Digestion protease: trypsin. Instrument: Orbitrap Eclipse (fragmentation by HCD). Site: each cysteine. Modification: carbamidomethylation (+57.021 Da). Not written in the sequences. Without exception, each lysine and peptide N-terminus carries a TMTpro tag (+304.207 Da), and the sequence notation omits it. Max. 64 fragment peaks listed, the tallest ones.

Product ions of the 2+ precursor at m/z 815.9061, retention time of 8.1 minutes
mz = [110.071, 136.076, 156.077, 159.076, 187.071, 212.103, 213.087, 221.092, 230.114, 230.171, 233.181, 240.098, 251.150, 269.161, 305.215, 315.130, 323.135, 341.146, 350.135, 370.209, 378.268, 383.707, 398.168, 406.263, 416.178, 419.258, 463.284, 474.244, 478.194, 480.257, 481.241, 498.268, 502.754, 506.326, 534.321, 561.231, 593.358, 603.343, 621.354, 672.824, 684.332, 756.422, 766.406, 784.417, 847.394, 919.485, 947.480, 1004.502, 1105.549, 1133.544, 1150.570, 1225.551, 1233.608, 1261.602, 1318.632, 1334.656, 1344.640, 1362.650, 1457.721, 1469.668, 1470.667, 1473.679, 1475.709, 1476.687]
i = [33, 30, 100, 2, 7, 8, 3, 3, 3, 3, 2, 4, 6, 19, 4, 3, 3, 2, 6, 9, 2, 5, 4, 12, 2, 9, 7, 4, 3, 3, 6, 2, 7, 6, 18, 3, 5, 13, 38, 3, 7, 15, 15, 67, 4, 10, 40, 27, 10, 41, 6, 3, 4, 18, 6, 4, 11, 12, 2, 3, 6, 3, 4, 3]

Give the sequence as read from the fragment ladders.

The precursor at m/z 815.9061, charge 2+, has a neutral mass of 1629.798 Da.

y fragments, read from the C-terminus, starting with one water and one proton (19.018):
y1 156.077: +137.059 = H
y2 269.161: +113.084 = L/I
y3 370.209: +101.048 = T
y4 498.268: +128.059 = Q
y 684.332: +186.064 = possibly W, or A + D, or E + G (order not shown)
y 847.394: +163.062 = Y
y 1225.551: +378.157 = an unread stretch
Taking the last y ion from MH+ leaves 405.25 = T with the terminal +304.21

The b ions, taken from the N-terminus, build up from a proton (1.007):
b1 406.263: +405.256 = T with the terminal +304.21
b2 463.284: +57.021 = G
b3 534.321: +71.037 = A
b4 621.354: +87.033 = S
b5 784.417: +163.063 = Y
b6 947.480: +163.063 = Y
b7 1004.502: +57.022 = G
b8 1133.544: +129.042 = E
b9 1261.602: +128.058 = Q
b10 1362.650: +101.048 = T
Interval from the last b ion to the full peptide (MH+ less H2O): 250.14 = possibly H + L/I (order not shown)

Record: peptide TGASYYGEQTLH, matched; mass 1629.796 Da, calculated. The masses do not tell L from I, so that choice is not read from the ladders.

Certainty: secure, 99%
Peaks accounted for:
110.071  Imm-H
136.076  Imm-Y
156.077  y1
159.076  AS internal
187.071  GE internal
212.103  QT-H2O internal
221.092  YG internal
230.114  QT internal
251.150  y2-H2O
269.161  y2
305.215  tag ion
315.130  GEQ internal
350.135  YGE internal
370.209  y3
378.268  a1
406.263  b1
416.178  GEQT internal
463.284  b2
478.194  YGEQ internal
480.257  y4-H2O
481.241  y4-NH3
498.268  y4
506.326  a3
534.321  b3
593.358  a4
603.343  b4-H2O
621.354  b4
684.332  y6
756.422  a5
766.406  b5-H2O
784.417  b5
847.394  y7
919.485  a6
947.480  b6
1004.502  b7
1105.549  a8
1133.544  b8
1225.551  y11
1233.608  a9
1261.602  b9
1334.656  a10
1344.640  b10-H2O
1362.650  b10
1457.721  b11-H2O